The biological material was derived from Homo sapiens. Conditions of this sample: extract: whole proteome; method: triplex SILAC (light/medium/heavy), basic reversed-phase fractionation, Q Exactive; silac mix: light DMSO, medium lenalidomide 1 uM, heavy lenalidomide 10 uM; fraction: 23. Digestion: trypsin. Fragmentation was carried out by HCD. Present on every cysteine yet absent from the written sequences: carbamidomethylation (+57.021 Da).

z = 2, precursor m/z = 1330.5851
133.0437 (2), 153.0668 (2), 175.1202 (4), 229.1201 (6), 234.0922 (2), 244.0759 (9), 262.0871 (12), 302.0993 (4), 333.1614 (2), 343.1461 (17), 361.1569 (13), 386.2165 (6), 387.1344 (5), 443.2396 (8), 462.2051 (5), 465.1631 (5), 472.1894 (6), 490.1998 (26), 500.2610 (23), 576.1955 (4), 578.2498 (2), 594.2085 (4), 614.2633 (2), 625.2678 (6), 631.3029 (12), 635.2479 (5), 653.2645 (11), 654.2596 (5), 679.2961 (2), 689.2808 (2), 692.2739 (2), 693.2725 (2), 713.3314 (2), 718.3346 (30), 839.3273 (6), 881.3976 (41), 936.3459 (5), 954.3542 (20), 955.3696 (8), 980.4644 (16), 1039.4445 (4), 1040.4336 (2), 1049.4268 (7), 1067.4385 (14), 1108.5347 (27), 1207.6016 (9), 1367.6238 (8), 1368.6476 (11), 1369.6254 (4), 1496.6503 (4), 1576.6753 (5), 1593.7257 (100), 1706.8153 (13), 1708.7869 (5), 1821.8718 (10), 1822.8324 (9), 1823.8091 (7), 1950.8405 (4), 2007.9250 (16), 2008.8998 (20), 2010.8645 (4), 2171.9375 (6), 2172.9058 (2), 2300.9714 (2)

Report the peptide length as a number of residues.
23 residues in total.

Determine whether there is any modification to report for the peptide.
No reportable modification.

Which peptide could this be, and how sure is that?
#1 CTVEYGEDLPECVQVYSMGGPNR [99%]

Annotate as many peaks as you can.
y14 (1593.7257); y8 (881.3976); y7 (718.3346); y10 (1108.5347); b4 (490.1998); y5 (500.2610); b8 (954.3542); b3-H2O (343.1461); y9 (980.4644); y18 (2007.9250); b9 (1067.4385); b3 (361.1569); y15 (1706.8153); b2 (262.0871); y6 (631.3029); b5 (653.2645); b2-H2O (244.0759); y11 (1207.6016); y4 (443.2396); y12 (1367.6238); b9-H2O (1049.4268); b7 (839.3273); y3 (386.2165); VE internal (229.1201); a5 (625.2678); b4-H2O (472.1894); b8-H2O (936.3459); YGED internal (465.1631); a4 (462.2051); PEC internal (387.1344); b5-H2O (635.2479); y1 (175.1202); GED internal (302.0993); a9 (1039.4445); a2 (234.0922); PECVQ internal (614.2633); a1 (133.0437); PECVQV internal (713.3314); a3 (333.1614); b6-H2O (692.2739)